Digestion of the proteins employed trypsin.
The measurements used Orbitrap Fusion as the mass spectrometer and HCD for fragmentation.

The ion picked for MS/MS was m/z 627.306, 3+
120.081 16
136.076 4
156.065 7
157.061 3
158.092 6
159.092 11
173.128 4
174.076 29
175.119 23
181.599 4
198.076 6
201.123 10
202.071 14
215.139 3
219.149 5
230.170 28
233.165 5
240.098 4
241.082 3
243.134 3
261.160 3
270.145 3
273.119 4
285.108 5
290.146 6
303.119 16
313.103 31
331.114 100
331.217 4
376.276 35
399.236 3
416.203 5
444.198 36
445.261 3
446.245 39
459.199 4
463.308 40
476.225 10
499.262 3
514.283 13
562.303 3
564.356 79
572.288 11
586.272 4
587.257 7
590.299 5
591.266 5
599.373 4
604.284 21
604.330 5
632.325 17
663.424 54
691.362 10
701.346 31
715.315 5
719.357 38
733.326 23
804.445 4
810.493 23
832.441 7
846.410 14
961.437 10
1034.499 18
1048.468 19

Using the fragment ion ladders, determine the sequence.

Neutral mass 1878.896 Da (precursor m/z 627.306, 3+).

y-ion ladder, read starting at the C-terminus, from H2O plus a proton (19.018):
y1 175.119: +156.101 = R
y2 290.146: +115.027 = D
y3 476.225: +186.079 = W
y4 604.284: +128.059 = Q
y5 733.326: +129.042 = E
y6 846.410: +113.084 = L/I
y7 961.437: +115.027 = D
y8 1048.468: +87.031 = S
MH+ minus the last y ion: 831.44 = an unassigned stretch

The b series is read from the N-terminus and starts from a proton (1.007):
b1 331.217: +330.210 = T with the terminal +229.16
b2 446.245: +115.028 = D
b3 632.325: +186.080 = W
b4 719.357: +87.032 = S
b5 832.441: +113.084 = L/I
b7 1034.499: +202.058 = maybe A + M, or D + S; order not shown

The match is the peptide [TMT6plex]-TDWSLSDLEQWDR. Its calculated mass is 1878.895 Da. Telling L from I takes more than these masses.

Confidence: secure, 99%
Peak identities: b2 (446.245), b4 (719.357), b4-H2O (701.346), intact tag (230.170), y1 (175.119), y5 (733.326), y4 (604.284), y8 (1048.468), b7 (1034.499), b3 (632.325), y6 (846.410), Imm-W (159.092), y7 (961.437), y3 (476.225), a4 (691.362), y4-NH3 (587.257), b5 (832.441), y2 (290.146), y1-NH3 (158.092), y5-H2O (715.315), a3 (604.330), y2-NH3 (273.119), b1 (331.217), y3-NH3 (459.199), a5 (804.445), y4-H2O (586.272)